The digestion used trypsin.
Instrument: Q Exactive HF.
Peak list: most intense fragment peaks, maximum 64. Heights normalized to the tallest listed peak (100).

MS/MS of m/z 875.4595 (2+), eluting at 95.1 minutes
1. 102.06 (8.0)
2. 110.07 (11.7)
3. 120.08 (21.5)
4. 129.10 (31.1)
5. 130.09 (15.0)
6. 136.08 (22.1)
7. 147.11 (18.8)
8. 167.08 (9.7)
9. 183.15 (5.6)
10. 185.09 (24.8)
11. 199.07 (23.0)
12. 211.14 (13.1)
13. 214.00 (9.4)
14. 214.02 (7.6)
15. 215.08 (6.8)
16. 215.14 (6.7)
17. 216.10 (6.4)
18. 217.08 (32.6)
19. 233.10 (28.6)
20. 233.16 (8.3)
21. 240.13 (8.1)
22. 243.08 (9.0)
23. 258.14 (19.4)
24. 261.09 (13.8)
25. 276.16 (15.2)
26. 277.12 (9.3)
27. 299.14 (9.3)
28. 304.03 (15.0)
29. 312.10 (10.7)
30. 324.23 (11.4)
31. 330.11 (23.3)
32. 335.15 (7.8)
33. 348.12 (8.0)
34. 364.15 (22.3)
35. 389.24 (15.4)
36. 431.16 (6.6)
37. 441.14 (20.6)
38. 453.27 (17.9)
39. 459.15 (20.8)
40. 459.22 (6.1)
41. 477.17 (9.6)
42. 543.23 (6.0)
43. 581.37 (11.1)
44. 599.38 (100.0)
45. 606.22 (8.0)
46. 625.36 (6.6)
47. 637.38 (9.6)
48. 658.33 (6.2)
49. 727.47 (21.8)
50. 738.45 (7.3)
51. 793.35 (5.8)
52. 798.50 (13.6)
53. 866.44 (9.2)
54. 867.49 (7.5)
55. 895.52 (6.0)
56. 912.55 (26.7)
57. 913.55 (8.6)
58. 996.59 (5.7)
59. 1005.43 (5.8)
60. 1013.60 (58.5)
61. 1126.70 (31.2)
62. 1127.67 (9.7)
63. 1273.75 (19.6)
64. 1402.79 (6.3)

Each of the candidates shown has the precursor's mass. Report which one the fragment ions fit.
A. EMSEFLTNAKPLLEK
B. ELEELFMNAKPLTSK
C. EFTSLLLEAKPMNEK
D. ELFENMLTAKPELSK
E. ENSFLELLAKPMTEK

A, i.e. EMSEFLTNAKPLLEK. Matches (b and y ions) = 15 for A, 2 for B, 3 for C, 1 for D and 2 for E.

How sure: confident
Ions assigned: a1 at 102.06, immonium F at 120.08, y1-H2O at 129.10, y1-NH3 at 130.09, y1 at 147.11, internal PL-CO at 183.15, internal SE-H2O at 199.07, internal PL at 211.14, internal LT at 215.14, internal TN at 216.10, internal SE at 217.08, a2 at 233.10, b2-H2O at 243.08, y2-H2O at 258.14, b2 at 261.09, y2 at 276.16, internal EF at 277.12, internal PLL at 324.23, b3-H2O at 330.11, b3 at 348.12, internal SEF at 364.15, y3 at 389.24, internal PLLE at 453.27, b4-H2O at 459.15, b4 at 477.17, y5-H2O at 581.37, y5 at 599.38, b5-H2O at 606.22, y11(2+) at 637.38, y6 at 727.47, y7 at 798.50, p-H2O(2+) at 866.44, y8-NH3 at 895.52, y8 at 912.55, y9-NH3 at 996.59, b9-H2O at 1005.43, y9 at 1013.60, y10 at 1126.70, y11 at 1273.75, y12 at 1402.79